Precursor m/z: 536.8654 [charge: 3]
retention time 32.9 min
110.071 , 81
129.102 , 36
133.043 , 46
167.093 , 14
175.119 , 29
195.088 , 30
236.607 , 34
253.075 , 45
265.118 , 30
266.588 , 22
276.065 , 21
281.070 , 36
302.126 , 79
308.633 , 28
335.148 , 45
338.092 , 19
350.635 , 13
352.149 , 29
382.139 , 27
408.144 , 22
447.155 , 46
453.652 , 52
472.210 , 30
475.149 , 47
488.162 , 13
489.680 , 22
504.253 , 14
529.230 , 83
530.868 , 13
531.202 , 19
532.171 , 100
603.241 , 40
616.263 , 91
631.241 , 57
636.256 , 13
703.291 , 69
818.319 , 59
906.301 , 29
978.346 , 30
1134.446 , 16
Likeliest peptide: C(+39.99)HGHGVC(+57.02)DSSGHC(+57.02)R
Est. probability: 75%
Measured neutral mass: 1607.574 Da
Fragment ions: 532.171 [b_5]; 616.263 [y_5]; 529.230 [y_4]; 110.071 [imm(H)]; 703.291 [y_6]; 818.319 [y_7]; 631.241 [b_6]; 453.652 [b_8(2+)]; 475.149 [b_4]; 447.155 [a_4]; 133.043 [imm(C(cam))]; 335.148 [y_2]; 253.075 [a_2]; 603.241 [a_6]; 281.070 [b_2]; 236.607 [y_3(2+)]; 472.210 [y_3]; 195.088 [int. HG]; 978.346 [y_8]; 265.118 [y_4(2+)]; 352.149 [y_6(2+)]; 175.119 [y_1]; 906.301 [b_8]; 308.633 [y_5(2+)]; 489.680 [y_8(2+)]; 266.588 [b_5(2+)]; 276.065 [int. C(+57.02)D]; 531.202 [parent-H2O(3+) M+1]; 338.092 [b_3]; 1134.446 [y_10]; 167.093 [int. HG-CO]; 488.162 [b_9-H2O(2+)]; 530.868 [parent-H2O(3+)]; 636.256 [y_11(2+)]

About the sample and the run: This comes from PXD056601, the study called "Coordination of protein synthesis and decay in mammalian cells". The sample under study is from Mus musculus. Enzyme: trypsin. Mass spectrometer: Orbitrap Exploris 480. Fragmentation method: HCD.